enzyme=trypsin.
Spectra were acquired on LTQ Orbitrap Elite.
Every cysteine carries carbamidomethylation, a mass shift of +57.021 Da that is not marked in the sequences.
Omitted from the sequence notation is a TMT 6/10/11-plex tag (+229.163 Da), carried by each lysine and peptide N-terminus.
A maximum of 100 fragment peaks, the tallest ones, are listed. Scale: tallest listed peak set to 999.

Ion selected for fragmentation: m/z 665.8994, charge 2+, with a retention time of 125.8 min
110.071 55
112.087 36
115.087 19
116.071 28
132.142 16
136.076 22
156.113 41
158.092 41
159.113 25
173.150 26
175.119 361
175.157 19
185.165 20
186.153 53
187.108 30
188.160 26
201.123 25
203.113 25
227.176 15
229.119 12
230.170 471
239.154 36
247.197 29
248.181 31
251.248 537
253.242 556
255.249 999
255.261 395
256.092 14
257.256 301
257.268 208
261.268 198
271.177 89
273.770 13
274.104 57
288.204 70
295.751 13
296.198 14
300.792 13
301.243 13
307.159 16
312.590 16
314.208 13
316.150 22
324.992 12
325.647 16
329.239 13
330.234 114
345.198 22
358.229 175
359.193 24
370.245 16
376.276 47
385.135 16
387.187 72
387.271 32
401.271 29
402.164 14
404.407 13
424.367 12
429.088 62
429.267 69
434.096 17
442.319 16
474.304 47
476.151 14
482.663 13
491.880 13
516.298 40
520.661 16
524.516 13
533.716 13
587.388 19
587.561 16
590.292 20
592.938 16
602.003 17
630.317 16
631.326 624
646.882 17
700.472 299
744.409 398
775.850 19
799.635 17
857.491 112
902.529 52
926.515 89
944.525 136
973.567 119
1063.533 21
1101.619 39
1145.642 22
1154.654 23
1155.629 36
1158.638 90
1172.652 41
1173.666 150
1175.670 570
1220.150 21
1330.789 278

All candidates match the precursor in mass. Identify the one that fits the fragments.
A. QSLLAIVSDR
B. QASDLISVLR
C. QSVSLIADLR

(B)

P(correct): 99%
Peak annotations: 112.087 -> imm. R-17, 158.092 -> y1-17, 175.119 -> y1, 230.170 -> intact tag, 256.092 -> internal ASD-18, 271.177 -> y2-17, 274.104 -> internal ASD, 288.204 -> y2, 296.198 -> internal LIS-18, 314.208 -> internal LIS, 316.150 -> internal SDL, 330.234 -> a1, 358.229 -> b1, 370.245 -> y3-17, 387.187 -> internal ASDL, 387.271 -> y3, 401.271 -> a2, 429.267 -> b2, 474.304 -> y4, 516.298 -> b3, 587.388 -> y5, 631.326 -> b4, 700.472 -> y6, 744.409 -> b5, 857.491 -> b6, 902.529 -> y8, 926.515 -> b7-18, 944.525 -> b7, 973.567 -> y9, 1330.789 -> precursor